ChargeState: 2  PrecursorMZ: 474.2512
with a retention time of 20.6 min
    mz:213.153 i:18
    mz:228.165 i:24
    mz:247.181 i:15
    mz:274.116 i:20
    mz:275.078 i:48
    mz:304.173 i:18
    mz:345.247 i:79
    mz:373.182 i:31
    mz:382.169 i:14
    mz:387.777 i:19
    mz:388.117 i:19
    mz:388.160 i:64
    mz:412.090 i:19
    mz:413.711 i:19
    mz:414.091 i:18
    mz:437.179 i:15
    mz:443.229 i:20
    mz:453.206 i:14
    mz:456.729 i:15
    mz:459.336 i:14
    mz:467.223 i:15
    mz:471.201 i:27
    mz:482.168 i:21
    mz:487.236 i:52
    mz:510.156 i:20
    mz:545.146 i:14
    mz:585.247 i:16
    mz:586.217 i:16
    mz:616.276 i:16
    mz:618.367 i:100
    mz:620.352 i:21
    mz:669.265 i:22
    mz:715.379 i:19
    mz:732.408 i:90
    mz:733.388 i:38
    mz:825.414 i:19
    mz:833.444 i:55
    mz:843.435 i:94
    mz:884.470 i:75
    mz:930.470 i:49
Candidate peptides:
* NTNC(cam)LVVK (secure)
Chemical formula: C39H70N12O13S | Bond coverage: 4 of 7 | Source protein: Lipoprotein (CCNA_03313, A0A0H3CC11) | Specificity: one end was not made by the enzyme
Peak annotations:
mz,ion
345.247,y3
618.367,y5
732.408,y6
833.444,y7
715.379,y6-NH3
585.247,b5-H2O
586.217,b5-NH3
487.236,NC(cam)LV internal

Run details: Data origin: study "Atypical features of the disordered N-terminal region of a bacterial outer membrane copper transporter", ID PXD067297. Derived from Caulobacter vibrioides NA1000. The sample: strain: NA1000; medium: PYE. Proteolysis: trypsin. Instrument = timsTOF Pro.